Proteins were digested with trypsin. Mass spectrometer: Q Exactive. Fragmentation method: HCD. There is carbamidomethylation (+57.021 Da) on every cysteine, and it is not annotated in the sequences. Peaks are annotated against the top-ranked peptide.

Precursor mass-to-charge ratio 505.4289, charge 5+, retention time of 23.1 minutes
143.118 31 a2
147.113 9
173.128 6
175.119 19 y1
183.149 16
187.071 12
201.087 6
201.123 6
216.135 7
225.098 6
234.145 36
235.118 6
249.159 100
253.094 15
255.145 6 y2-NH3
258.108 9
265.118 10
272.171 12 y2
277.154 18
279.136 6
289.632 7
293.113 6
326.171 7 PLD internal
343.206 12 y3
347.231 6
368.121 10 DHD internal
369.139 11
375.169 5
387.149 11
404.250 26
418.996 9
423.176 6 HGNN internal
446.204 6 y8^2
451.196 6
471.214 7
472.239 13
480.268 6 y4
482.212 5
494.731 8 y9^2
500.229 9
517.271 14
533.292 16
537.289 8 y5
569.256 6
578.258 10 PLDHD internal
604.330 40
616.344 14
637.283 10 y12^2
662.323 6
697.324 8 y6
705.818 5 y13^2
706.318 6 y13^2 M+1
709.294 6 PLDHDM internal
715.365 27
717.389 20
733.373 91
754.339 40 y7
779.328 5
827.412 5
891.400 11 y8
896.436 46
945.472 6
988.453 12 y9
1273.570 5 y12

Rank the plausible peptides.
GLPLDHDMFSHGNNPHGCGHAPR
Confidence in the match: 0.99
Next best: none

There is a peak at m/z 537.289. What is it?
Assignment for m/z 537.289: y5, i.e. the last 5 residues (GHAPR), charge 1+.